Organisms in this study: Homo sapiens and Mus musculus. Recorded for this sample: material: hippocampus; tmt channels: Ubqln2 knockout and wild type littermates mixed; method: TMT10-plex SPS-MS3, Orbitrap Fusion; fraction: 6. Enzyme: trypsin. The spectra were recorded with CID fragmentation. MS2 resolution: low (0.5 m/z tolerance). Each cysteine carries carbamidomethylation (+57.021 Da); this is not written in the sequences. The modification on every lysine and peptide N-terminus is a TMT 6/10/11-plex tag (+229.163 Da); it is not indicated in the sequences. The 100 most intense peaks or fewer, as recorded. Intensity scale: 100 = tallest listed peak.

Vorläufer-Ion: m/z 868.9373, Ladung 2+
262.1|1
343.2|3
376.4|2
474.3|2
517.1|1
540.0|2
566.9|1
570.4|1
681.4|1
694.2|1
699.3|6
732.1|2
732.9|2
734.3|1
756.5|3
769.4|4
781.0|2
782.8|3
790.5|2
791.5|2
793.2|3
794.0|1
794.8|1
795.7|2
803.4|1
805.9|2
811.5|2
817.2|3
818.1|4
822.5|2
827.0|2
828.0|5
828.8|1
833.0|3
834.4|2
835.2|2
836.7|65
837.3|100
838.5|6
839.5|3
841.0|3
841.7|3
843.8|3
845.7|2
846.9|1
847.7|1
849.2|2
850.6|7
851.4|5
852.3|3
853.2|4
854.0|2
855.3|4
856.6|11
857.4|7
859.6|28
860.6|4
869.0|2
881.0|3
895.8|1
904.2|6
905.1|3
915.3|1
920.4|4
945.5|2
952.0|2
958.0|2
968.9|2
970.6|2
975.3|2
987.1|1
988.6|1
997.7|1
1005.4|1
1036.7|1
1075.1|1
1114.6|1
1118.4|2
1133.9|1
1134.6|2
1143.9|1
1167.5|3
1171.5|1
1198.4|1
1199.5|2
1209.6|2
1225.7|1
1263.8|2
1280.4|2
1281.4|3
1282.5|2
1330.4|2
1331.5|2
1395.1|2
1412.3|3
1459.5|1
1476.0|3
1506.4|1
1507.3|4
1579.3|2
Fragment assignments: precursor-H2O^2+ = 859.6, b1 = 343.2, y1 = 376.4
Peptide: LMEEGDM(ox)FYK, very likely, 90%
Elemental formula: C72[13C]8H123N13[15N]2O23S2
Measured neutral mass: 1735.860 Da
Order not shown by the fragments: M2-Y9